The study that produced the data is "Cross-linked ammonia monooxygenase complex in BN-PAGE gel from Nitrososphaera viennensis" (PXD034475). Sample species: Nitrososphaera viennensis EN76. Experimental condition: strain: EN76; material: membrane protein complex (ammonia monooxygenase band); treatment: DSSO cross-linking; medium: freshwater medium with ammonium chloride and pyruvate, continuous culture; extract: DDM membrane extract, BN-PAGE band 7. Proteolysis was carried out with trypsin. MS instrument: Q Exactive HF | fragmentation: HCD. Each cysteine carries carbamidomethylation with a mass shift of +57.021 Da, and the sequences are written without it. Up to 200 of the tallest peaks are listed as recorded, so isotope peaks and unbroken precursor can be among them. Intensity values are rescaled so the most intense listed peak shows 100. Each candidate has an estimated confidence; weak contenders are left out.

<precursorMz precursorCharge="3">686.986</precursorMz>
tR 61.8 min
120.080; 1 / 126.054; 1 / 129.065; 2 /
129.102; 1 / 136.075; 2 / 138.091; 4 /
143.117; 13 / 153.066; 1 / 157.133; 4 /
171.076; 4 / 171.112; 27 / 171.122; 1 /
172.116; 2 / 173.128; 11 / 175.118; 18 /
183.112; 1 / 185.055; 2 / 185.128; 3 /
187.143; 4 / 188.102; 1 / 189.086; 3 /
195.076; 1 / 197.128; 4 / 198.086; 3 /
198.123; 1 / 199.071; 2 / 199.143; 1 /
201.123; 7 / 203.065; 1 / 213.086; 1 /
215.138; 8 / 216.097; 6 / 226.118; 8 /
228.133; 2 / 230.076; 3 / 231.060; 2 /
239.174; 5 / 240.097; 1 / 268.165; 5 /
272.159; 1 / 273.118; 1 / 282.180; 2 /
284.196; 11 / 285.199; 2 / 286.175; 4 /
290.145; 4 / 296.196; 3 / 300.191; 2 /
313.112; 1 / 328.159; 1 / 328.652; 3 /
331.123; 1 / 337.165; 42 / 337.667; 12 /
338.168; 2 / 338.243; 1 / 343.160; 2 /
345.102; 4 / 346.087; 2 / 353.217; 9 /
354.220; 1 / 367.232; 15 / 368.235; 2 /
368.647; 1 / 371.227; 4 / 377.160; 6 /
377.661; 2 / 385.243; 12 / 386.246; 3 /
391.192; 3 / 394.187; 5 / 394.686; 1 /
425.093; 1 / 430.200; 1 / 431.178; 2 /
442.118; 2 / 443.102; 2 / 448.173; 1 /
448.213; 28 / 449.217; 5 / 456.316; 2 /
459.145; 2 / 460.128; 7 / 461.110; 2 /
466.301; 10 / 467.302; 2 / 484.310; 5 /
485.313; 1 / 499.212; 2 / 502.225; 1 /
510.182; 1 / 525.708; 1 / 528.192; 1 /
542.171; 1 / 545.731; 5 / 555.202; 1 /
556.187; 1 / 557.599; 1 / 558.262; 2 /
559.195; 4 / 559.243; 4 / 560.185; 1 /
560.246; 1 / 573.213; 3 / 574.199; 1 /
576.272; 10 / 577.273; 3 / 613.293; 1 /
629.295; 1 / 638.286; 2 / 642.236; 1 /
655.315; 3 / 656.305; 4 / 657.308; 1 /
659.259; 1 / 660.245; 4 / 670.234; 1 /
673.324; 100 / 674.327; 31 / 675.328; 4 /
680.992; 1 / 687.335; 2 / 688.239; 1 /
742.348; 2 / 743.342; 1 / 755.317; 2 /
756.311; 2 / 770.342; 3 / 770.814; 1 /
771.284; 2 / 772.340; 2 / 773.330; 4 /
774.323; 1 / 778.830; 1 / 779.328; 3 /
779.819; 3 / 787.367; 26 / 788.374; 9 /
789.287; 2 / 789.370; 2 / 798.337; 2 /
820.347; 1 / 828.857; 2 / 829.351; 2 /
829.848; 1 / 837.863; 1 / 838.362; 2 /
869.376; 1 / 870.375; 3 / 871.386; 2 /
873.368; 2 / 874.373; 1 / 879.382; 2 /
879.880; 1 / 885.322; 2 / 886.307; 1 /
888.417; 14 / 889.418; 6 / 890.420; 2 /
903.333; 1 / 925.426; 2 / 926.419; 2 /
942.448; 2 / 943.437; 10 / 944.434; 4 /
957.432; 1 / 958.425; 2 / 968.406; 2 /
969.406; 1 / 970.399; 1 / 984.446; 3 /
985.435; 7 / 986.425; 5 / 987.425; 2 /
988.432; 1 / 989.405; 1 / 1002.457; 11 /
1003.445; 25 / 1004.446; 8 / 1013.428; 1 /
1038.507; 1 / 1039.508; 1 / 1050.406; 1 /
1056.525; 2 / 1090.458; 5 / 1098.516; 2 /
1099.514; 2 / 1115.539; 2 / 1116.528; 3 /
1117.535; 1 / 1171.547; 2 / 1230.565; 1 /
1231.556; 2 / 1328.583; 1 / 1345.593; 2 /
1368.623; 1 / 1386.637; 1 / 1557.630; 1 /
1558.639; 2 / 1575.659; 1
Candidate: VAITVNDN(+0.98)DLN(+0.98)TNPQGTDR (low); or VAITVN(+0.98)DNDLN(+0.98)TNPQGTDR (low)
Protein match: Uncharacterized protein (NVIE_016740, A0A060HS03) | Position in protein: 849-867 | Taxon: Nitrososphaera viennensis
Peak labels, taking the likeliest candidate:
* 143.117 = a2+
* 157.133 = int. AI-CO
* 171.112 = b2+
* 172.116 = b2+ iso1
* 173.128 = int. TV-CO
* 175.118 = y1+
* 183.112 = int. TV-H2O
* 185.128 = int. AI
* 187.143 = int. IT-CO
* 197.128 = int. IT-H2O
* 198.123 = int. PQ-CO
* 201.123 = int. TV
* 203.065 = int. DN(+0.98)-CO
* 215.138 = int. IT
* 216.097 = y4-NH3++
* 226.118 = int. PQ
* 230.076 = int. ND
* 231.060 = int. DN(+0.98)
* 268.165 = int. AIT-H2O
* 273.118 = y2-NH3+
* 284.196 = b3+
* 285.199 = b3+ iso1
* 286.175 = int. AIT
* 290.145 = y2+
* 313.112 = int. N(+0.98)TN-H2O
* 328.159 = y6-H2O++
* 328.652 = y6-NH3++
* 331.123 = int. N(+0.98)TN
* 337.165 = y6++
* 337.667 = y6++ iso1
* 338.168 = y6++ iso2
* 345.102 = int. NDN(+0.98)
* 346.087 = int. DN(+0.98)D
* 367.232 = b4-H2O+
* 368.235 = b4-H2O+ iso1
* 385.243 = b4+
* 386.246 = b4+ iso1
* 391.192 = y3+
* 394.187 = y7++
* 394.686 = y7++ iso1
* 430.200 = y4-H2O+
* 448.213 = y4+
* 449.217 = y4+ iso1
* 456.316 = a5+
* 460.128 = int. NDN(+0.98)D
* 466.301 = b5-H2O+
* 467.302 = b5-H2O+ iso1
* 484.310 = b5+
* 485.313 = b5+ iso1
* 499.212 = int. PQGTD
* 502.225 = y9++
* 558.262 = y5-H2O+
* 559.243 = y5-NH3+
* 560.246 = y5-NH3+ iso1
* 576.272 = y5+
* 577.273 = y5+ iso1
* 655.315 = y6-H2O+
* 656.305 = y6-NH3+
* 657.308 = y6-NH3+ iso1
* 673.324 = y6+
* 674.327 = y6+ iso1
* 675.328 = y6+ iso2
* 680.992 = p-H2O+++
* 770.342 = y7-NH3+
* 779.328 = y14-H2O++
* 779.819 = y14-NH3++
* 787.367 = y7+
* 788.374 = y7+ iso1
* 828.857 = y15-H2O++
* 829.351 = y15-NH3++
* 829.848 = y15-NH3++ iso1
* 837.863 = y15++
* 838.362 = y15++ iso1
* 879.382 = y16-H2O++
* 879.880 = y16-H2O++ iso1
* 888.417 = y8+
* 889.418 = y8+ iso1
* 890.420 = y8+ iso2
* 925.426 = b9-H2O+
* 943.437 = b9+
* 944.434 = b9+ iso1
* 985.435 = y9-H2O+
* 1003.445 = y9+
* 1004.446 = y9+ iso1
* 1038.507 = b10-H2O+
* 1039.508 = b10-H2O+ iso1
* 1056.525 = b10+
* 1098.516 = y10-H2O+
* 1099.514 = y10-H2O+ iso1
* 1116.528 = y10+
* 1117.535 = y10+ iso1
* 1171.547 = b11+
* 1231.556 = y11+
* 1368.623 = b13-H2O+
* 1386.637 = b13+
* 1557.630 = y14-H2O+
* 1558.639 = y14-H2O+ iso1
* 1575.659 = y14+